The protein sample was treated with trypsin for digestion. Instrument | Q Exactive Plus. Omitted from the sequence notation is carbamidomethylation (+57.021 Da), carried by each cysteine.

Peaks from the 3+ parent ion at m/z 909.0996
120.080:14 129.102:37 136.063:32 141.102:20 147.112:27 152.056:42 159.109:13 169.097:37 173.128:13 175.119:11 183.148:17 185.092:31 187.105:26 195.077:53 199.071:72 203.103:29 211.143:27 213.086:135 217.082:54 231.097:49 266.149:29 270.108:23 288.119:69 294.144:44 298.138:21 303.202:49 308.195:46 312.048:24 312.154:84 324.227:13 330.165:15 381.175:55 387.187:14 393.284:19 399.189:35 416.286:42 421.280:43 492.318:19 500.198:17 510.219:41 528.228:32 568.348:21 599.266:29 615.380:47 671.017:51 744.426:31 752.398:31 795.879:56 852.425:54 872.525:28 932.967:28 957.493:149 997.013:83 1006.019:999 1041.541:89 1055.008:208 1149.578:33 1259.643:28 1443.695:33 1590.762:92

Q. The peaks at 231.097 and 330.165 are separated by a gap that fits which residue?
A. Observed difference: 99.068. Matching residue: valine (V). Residue mass: 99.068.

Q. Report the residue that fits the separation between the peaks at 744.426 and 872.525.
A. The difference is 128.099, which corresponds to lysine (K), residue mass 128.095.

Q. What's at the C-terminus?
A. The residue is lysine (K).

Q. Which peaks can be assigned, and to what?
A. 147.112 -> y1 +K; 303.202 -> y3 +GV; 416.286 -> y4 +L; 615.380 -> y6 +AQ; 308.195 -> y6^2; 744.426 -> y7 +E; 872.525 -> y8 +K; 1259.643 -> y11 +EEE; 1055.008 -> y18^2; 231.097 -> b2 +ET; 330.165 -> b3 +V; 129.102 -> y1-H2O; 1443.695 -> y13-H3PO4; 1590.762 -> y14-H3PO4; 795.879 -> y14-H3PO4^2; 852.425 -> y15-H3PO4^2; 957.493 -> y17-H3PO4^2; 1006.019 -> y18-H3PO4^2; 1041.541 -> y19-H3PO4^2; 1149.578 -> y21-H3PO4^2; 213.086 -> b2-H2O; 312.154 -> b3-H2O; 399.189 -> b4-H2O; 528.228 -> b5-H2O; 599.266 -> b6-H2O; 203.103 -> a2; 141.102 -> internal-AP-CO; 169.097 -> internal-AP; 183.148 -> internal-PL-CO; 187.105 -> internal-VS; 199.071 -> internal-SE-H2O; 211.143 -> internal-PL; 217.082 -> internal-SE; 266.149 -> internal-APP; 270.108 -> internal-SEA-H2O; 288.119 -> internal-SEA; 298.138 -> internal-EAP; 324.227 -> internal-PLL; 387.187 -> internal-EEK; 421.280 -> internal-PPLL; 568.348 -> internal-PPLLF; 120.080 -> immonium F

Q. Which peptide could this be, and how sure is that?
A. ETVSEAPPLLFS[+79.9663]DEEEKEAQLGVK
Assignment confidence: confident

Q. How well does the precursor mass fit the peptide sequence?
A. Referenced to the computed m/z of 909.1000, the error is -0.5 ppm.

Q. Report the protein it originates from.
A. WASH complex subunit 2A (WASHC2A, Q641Q2), residues 717 to 740; number of other genes with the same peptide: 1.

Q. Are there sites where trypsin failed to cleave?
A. 1 missed: after K17.